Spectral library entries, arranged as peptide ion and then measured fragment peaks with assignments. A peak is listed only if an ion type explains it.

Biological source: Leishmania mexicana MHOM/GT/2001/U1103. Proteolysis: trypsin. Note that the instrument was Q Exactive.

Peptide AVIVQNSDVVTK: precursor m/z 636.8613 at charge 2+
101.071   47 "imm. Q"; 129.102   999 "y1-H2O"; 130.086   185 "y1-NH3"; 143.118   463 "a2"; 147.113   242 "y1";
171.113   484 "b2"; 248.160   120 "y2"; 284.196   287 "b3"; 302.136   18 "internal SDV"; 347.229   69 "y3";
416.176   34 "internal NSDV"; 446.297   62 "y4"; 648.362   37 "y6"; 762.397   183 "y7"; 873.430   158 "y8-NH3";
890.455   142 "y8"; 989.524   180 "y9"; 1102.603   36 "y10"
Match probability: 0.99

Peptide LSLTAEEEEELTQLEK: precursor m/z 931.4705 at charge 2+
129.103   734 "y1-H2O"; 130.087   356 "y1-NH3"; 147.113   444 "y1"; 155.082   44 "internal TA-H2O"; 173.093   406 "internal TA";
173.129   520 "a2"; 187.144   47 "internal LT-CO"; 197.128   539 "internal LT-H2O"; 201.087   138 "internal AE"; 201.124   905 "b2";
215.139   618 "internal LT"; 230.115   295 "internal TQ"; 241.082   196 "internal EE-H2O"; 258.144   547 "y2-H2O"; 259.092   425 "internal EE";
276.155   180 "y2"; 284.161   751 "internal SLT-H2O"; 296.196   472 "b3-H2O"; 302.171   222 "internal SLT"; 388.136   46 "internal EEE";
389.238   317 "y3"; 517.300   430 "y4"; 618.347   999 "y5"; 731.430   254 "y6"; 860.476   362 "y7";
989.513   454 "y8"; 1118.545   526 "y9"; 1247.597   666 "y10"; 1376.644   494 "y11"; 1447.686   623 "y12";
1548.745   315 "y13"
Match probability: 0.99

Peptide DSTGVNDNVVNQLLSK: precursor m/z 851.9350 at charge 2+
129.103   339 "y1-H2O"; 130.087   105 "y1-NH3"; 147.113   269 "y1"; 157.097   30 "internal GV"; 159.077   71 "internal TG";
175.072   30 "a2"; 185.056   30 "b2-H2O"; 203.067   118 "b2"; 214.118   72 "internal VN"; 216.135   61 "y2-H2O";
230.078   247 "internal ND"; 234.145   770 "y2"; 243.110   193 "internal NQ"; 258.145   29 "internal TGV"; 286.104   375 "b3-H2O";
342.177   127 "internal VNQ"; 343.125   999 "b4-H2O"; 347.229   451 "y3"; 356.193   200 "internal NQL"; 361.137   418 "b4";
432.209   69 "a5"; 442.194   33 "b5-H2O"; 443.188   237 "internal VNDN"; 455.260   27 "internal VNQL"; 460.207   56 "b5";
460.314   361 "y4"; 571.347   26 "y5-NH3"; 588.376   163 "y5"; 685.395   59 "y6-NH3"; 702.417   672 "y6";
801.485   923 "y7"; 900.551   191 "y8"; 1014.591   225 "y9"; 1129.626   257 "y10"; 1243.661   609 "y11"
Match probability: 0.99

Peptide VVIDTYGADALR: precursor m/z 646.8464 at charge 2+
136.076   255 "imm. Y"; 158.092   26 "y1-NH3"; 171.149   999 "a2"; 175.119   334 "y1"; 185.165   83 "internal VI-CO";
199.144   620 "b2"; 201.123   103 "internal ID-CO"; 213.160   12 "internal VI"; 217.081   45 "internal DT"; 229.118   126 "internal ID";
312.155   68 "internal IDT-H2O"; 330.165   69 "internal IDT"; 359.240   407 "y3"; 474.264   45 "y4"; 545.304   56 "y5";
602.326   493 "y6"; 765.386   288 "y7"; 866.436   459 "y8"; 963.461   44 "y9-H2O"; 981.463   501 "y9";
1076.535   40 "y10-H2O"; 1094.547   470 "y10"
Match probability: 0.99